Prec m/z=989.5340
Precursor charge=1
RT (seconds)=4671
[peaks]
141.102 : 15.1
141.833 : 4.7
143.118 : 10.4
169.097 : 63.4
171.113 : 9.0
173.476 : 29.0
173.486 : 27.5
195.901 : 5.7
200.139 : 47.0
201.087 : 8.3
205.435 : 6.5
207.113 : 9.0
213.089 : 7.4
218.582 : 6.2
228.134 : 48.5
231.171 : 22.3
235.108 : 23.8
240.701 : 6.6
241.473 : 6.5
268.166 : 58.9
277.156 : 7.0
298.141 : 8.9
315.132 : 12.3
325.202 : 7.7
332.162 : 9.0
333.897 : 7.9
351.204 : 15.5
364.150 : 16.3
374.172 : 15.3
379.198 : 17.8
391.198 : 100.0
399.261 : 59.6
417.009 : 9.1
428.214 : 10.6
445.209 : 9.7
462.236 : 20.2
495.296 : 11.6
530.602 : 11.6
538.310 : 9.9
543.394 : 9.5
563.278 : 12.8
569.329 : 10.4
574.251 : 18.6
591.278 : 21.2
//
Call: NLYAEPAVL
ID confidence: confident
PTMs: none
Elemental formula: C46H72N10O14
Precursor mass error: +3.8 ppm
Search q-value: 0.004
Precursor neutral mass: 988.527 Da
Order not shown by the fragments: N1-L2, P6-A7, V8-L9
Fragment ions: 141.102 (PA-CO internal), 143.118 (AV-CO internal), 169.097 (PA internal), 171.113 (AV internal), 200.139 (a2), 201.087 (AE internal), 207.113 (YA-CO internal), 228.134 (b2), 231.171 (y2), 235.108 (YA internal), 268.166 (PAV internal), 277.156 (LY internal), 298.141 (AEP internal), 364.150 (YAE internal), 391.198 (b3), 399.261 (y4), 445.209 (b4-NH3), 462.236 (b4), 574.251 (b5-NH3), 591.278 (b5)

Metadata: Sample from Homo sapiens. Conditions of this sample: run type: fraction series; strain: SK-N-MC expressing HLA-A*02:01; material: cells; health: Ewing sarcoma; treatment: untreated; extract: HLA class I peptides (bb7.2 immunoprecipitation); fraction: 1. Protease digestion: not performed. For these measurements the instrument was Orbitrap Fusion.